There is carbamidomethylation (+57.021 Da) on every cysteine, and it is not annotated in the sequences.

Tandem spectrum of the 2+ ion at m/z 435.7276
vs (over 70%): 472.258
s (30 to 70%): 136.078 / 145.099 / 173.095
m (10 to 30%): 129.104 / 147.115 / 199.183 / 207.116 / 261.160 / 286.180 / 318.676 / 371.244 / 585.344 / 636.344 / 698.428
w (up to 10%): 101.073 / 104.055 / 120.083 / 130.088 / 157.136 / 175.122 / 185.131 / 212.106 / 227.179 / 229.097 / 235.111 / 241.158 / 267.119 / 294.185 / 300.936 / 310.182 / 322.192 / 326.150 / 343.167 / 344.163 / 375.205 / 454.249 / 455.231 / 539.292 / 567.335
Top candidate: YAPGSTFK
How sure: 99%
Calculated mass: 869.4283 Da | Mass error: +14.1 ppm | Matched intensity: 31% | Backbone bonds with an ion: 4 of 7 | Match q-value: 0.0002
Annotation: 120.083 = imm. F, 129.104 = y1-H2O+, 130.088 = y1-NH3+, 136.078 = imm. Y, 147.115 = y1+, 207.116 = a2+, 235.111 = b2+, 294.185 = y2+, 318.676 = y6++, 343.167 = int(PGST), 539.292 = y5+, 636.344 = y6+
Probable second peptide in the scan: TAIIPNNK/2 at m/z 435.76, with 173.095 = b2+, 261.160 = y2+, 286.180 = b3+, 375.205 = y3+, 472.258 = y4+, 585.344 = y5+, 698.428 = y6+

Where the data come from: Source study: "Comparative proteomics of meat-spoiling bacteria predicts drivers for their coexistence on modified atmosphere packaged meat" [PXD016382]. Sample conditions: material: bacterial cells; medium: meat simulation medium; time: exponential growth phase. Proteins were cut into peptides with trypsin. Fragmentation was carried out by HCD, with Q Exactive HF-X as the instrument.